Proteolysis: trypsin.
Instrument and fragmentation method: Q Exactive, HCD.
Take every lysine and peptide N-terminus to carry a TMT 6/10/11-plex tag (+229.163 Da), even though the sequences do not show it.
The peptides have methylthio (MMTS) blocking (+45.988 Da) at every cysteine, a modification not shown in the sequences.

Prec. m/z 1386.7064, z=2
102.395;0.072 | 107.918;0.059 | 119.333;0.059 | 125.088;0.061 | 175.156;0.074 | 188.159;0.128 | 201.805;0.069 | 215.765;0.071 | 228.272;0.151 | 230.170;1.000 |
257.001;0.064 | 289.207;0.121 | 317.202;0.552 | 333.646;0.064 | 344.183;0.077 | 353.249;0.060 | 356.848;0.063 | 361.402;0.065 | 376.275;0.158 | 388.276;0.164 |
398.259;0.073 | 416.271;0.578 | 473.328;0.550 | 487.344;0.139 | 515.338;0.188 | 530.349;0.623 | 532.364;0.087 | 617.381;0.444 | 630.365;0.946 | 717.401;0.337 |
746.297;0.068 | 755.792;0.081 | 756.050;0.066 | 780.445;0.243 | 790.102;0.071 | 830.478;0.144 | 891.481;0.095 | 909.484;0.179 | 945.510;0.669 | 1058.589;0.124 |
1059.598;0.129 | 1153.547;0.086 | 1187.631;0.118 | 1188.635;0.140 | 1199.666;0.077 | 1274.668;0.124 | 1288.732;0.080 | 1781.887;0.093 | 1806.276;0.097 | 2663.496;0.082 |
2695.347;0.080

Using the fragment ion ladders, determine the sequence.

Precursor: m/z 1386.7064; charge: 2+; neutral mass: 2771.398 Da.

y-ion series, C-terminus onward, starting at 19.018 (water plus a proton):
y1 376.275: +357.257 = K(+229.16)
y2 473.328: +97.053 = P
y3 530.349: +57.021 = G
y4 617.381: +87.032 = S
y5 780.445: +163.064 = Y
y6 909.484: +129.039 = E
y8 1153.547: +244.063 = maybe D + E; order not shown
Beyond the last y ion, up to the whole peptide (MH+): 1618.86 = an unassigned stretch

b ions in order from the N-terminus, measured from a proton (1.007):
b1 317.202: +316.195 = S with the terminal +229.16
b2 416.271: +99.069 = V
b3 515.338: +99.067 = V
b4 630.365: +115.027 = D
b5 717.401: +87.036 = S
b6 830.478: +113.077 = L/I
b7 945.510: +115.032 = D
b8 1058.589: +113.079 = L/I
b9 1187.631: +129.042 = E
b10 1274.668: +87.037 = S

From b 1274.668, y 1153.547 and the neutral mass: 345.20 = an unassigned stretch

Partial sequence: SVVDSLDLES(345.20 Da)(244.063 Da)EYSGPK. L is written for L/I.

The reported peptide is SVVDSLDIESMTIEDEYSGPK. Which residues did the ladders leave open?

- MTI: calculated 345.172, observed 345.20
- ED: calculated 244.070, observed 244.063
Calculated mass 2771.383 Da; observed 2771.398 Da.

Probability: 0.99
Ion assignments: 230.170: whole tag; 630.365: b4; 945.510: b7; 530.349: y3; 416.271: b2; 317.202: b1; 473.328: y2; 617.381: y4; 717.401: b5; 780.445: y5; 515.338: b3; 909.484: y6; 388.276: a2; 376.275: y1; 830.478: b6; 1188.635: b9 M+1; 487.344: a3; 1059.598: b8 M+1; 1274.668: b10; 1058.589: b8; 289.207: a1; 1187.631: b9; 891.481: y6-H2O; 1153.547: y8; 344.183: int TIE; 398.259: b2-H2O